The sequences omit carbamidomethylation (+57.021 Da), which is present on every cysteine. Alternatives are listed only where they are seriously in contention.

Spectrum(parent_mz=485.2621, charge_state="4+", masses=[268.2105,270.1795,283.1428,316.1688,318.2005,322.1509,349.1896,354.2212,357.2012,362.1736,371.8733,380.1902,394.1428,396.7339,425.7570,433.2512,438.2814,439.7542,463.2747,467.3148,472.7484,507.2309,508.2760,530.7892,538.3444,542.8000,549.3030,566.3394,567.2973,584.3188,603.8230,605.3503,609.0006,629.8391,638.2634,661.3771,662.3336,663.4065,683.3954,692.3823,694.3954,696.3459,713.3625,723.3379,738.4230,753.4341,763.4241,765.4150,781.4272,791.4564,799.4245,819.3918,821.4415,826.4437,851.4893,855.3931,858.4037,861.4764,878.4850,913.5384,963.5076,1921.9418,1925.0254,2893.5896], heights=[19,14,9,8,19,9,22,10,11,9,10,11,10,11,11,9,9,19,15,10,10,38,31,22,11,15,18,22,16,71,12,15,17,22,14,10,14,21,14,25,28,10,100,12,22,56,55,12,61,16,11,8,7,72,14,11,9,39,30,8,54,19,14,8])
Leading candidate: PAQRPLAGSPHLEYFVR (prob. 90%)
PTMs: none
Formula: C89H136N26O23
Monoisotopic mass: 1937.0272 Da
Precursor error: -4.1 ppm
Share of listed intensity explained: 34%
Observed mass: 1937.019 Da
Order taken from the database: P1-Q3, R4-L6, A7-G8, Y14-R17
Ion assignments: {"322.1509": "internal SPH", "438.2814": "internal RPLA", "439.7542": "b9++", "530.7892": "y8++", "567.2973": "y4-NH3+", "584.3188": "y4+", "663.4065": "b6+", "696.3459": "y5-NH3+", "713.3625": "y5+", "791.4564": "b8+", "821.4415": "y14++", "826.4437": "y6+", "878.4850": "b9+", "963.5076": "y7+"}

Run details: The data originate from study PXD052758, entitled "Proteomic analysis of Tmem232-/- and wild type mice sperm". In terms of species, the sample is from Mus musculus. Sample details: material: sperm from caudal epididymis; time: 8 weeks old; multiplexed genotypes: Tmem232 knockout and wild type. Digested with trypsin. Instrument | timsTOF Pro. Multiply charged fragments may be listed at their singly charged m/z, since the data were charge-deconvoluted.